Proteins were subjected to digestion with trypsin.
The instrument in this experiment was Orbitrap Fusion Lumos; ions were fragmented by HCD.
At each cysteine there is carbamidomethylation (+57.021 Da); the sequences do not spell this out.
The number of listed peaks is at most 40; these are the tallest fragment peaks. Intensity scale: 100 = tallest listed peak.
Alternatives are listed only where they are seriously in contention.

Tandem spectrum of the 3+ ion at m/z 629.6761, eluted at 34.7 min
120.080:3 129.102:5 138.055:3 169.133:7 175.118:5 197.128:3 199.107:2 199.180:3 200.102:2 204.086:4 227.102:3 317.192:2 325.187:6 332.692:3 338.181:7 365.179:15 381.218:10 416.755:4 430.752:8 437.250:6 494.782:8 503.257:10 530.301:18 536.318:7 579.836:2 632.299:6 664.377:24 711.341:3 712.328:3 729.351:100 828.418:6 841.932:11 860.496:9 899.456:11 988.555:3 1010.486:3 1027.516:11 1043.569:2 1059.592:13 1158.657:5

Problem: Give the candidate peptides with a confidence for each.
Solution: TVHVVQPVQAVPEGEAAR
Posterior probability: 99%
Lower-ranked matches: n/a

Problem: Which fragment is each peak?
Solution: {"169.133": "int. PV-28", "175.118": "y1", "197.128": "int. PV", "199.107": "int. PE-28", "200.102": "int. QA", "227.102": "int. PE", "317.192": "y3", "325.187": "int. VQP", "332.692": "b6^2+", "338.181": "b3", "365.179": "y7^2+", "381.218": "b7^2+", "430.752": "b8^2+", "437.250": "b4", "494.782": "b9^2+", "503.257": "y5", "530.301": "b10^2+", "536.318": "b5", "579.836": "b11^2+", "632.299": "y6", "664.377": "b6", "711.341": "y7-18", "712.328": "y7-17", "729.351": "y7", "828.418": "y8", "860.496": "b8", "899.456": "y9", "988.555": "b9", "1010.486": "y10-17", "1027.516": "y10", "1059.592": "b10", "1158.657": "b11"}

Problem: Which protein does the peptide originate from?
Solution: ETS-related transcription factor Elf-1 (ELF1, P32519), residues 385 to 402.

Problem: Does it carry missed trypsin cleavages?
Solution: None.

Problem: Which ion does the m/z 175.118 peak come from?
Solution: At m/z 175.118: y1, corresponding to the last residue (R), charge 1+.